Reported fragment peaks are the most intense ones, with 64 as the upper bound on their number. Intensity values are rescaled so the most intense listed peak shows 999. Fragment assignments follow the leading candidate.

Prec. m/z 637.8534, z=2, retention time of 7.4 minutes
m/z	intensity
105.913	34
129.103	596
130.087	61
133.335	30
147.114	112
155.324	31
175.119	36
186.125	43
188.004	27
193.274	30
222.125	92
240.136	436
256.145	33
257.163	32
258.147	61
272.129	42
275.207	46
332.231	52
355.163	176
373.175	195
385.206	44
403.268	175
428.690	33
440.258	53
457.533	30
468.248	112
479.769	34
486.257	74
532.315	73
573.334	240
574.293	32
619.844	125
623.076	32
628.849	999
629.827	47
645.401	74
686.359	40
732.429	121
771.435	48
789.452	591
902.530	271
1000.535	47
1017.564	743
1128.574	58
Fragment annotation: y1 = 147.114, y2 = 275.207, y3 = 332.231, y4 = 403.268, y5 = 532.315, y6 = 645.401, y7 = 732.429, y8 = 789.452, y9 = 902.530, y10 = 1017.564, y11++ = 573.334, b2 = 258.147, b3 = 373.175, b4 = 486.257, y1-H2O = 129.103, y1-NH3 = 130.087, y8-H2O = 771.435, y10-NH3 = 1000.535, b2-H2O = 240.136, b3-H2O = 355.163, b4-H2O = 468.248, precursor-H2O++ = 628.849, internal-GK = 186.125, internal-AGK = 257.163
Ranked matches:
* EKDLGSLEAGKK | 0.99
Modified residues: none
Theoretical neutral mass: 1273.6878 Da
Error: +3.5 ppm
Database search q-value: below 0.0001
From protein: 5-methylthioadenosine/S-adenosylhomocysteine deaminase (DEACI_0277, A0A8S0Y4I4)
Location: 356-367
Precursor neutral mass: 1273.692 Da

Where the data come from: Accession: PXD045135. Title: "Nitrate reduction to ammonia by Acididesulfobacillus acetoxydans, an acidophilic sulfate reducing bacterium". Sample: Acididesulfobacillus acetoxydans. Sample details: strain: DSM 29876; material: cells; medium: anoxic basal medium with glycerol and yeast extract; time: mid-exponential phase; treatment: nitrate as electron acceptor (20 mM nitrate). The digest was prepared with trypsin. The measurements used Orbitrap Exploris 480 as the mass spectrometer and HCD for fragmentation.